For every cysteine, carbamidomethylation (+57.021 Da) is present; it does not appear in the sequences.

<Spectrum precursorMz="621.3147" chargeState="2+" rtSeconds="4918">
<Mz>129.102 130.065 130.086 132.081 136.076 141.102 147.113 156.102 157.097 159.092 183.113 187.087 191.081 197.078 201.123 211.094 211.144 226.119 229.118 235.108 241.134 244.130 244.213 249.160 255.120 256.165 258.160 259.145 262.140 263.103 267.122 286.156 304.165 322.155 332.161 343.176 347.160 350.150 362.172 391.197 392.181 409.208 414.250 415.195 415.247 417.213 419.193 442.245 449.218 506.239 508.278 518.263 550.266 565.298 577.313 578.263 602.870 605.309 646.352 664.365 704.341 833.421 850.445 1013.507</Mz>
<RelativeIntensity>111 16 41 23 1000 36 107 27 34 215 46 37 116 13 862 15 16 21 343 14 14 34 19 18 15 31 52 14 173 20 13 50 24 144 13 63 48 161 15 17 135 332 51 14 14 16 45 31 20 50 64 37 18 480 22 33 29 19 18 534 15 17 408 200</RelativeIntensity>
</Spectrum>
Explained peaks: {"y1": 147.11, "y2": 262.14, "y3": 409.21, "y4": 508.28, "y5": 565.30, "y6": 664.37, "y7": 850.45, "y8": 1013.51, "b2": 229.12, "b3": 392.18, "b4": 578.26, "b7": 833.42, "y1-H2O": 129.10, "y1-NH3": 130.09, "y2-H2O": 244.13, "y3-H2O": 391.20, "y6-H2O": 646.35, "y7-NH3(2+)": 417.21, "a2": 201.12, "a4": 550.27, "internal VG": 157.10, "internal FD-CO": 235.11, "internal VGV": 256.17, "internal WV-CO": 258.16, "internal FD": 263.10, "internal WV": 286.16, "internal GVF": 304.17, "internal YW-CO": 322.16, "internal WVG": 343.18, "internal YW": 350.15, "internal VFD": 362.17, "internal GVFD": 419.19, "internal WVGV": 442.25, "internal YWV": 449.22, "internal YWVG": 506.24, "imm Y": 136.08, "imm W": 159.09}
Candidate: DLYWVGVFDK
Confidence: 99%
Next best: none in contention
Molecular formula: C61H84N12O16
Calculated monoisotopic mass: 1240.6128 Da
Intensity explained: 89%
Bond coverage: 8 of 9
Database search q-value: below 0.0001
Protein: Type A flavoprotein, putative (EHI_096710, B1N2F9)
Protein positions: 9-18
Organism: Entamoeba histolytica

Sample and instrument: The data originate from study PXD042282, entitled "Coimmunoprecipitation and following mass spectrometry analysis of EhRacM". The sample was prepared from Entamoeba histolytica HM-1:IMSS. Sample details: strain: HM-1:IMSS; material: trophozoites; genotype: HA-EhRacM overexpression; treatment: DSP crosslinking; medium: BIS medium; extract: anti-HA co-immunoprecipitation eluate. Cleaved with trypsin. Note that the instrument was Orbitrap Fusion Lumos.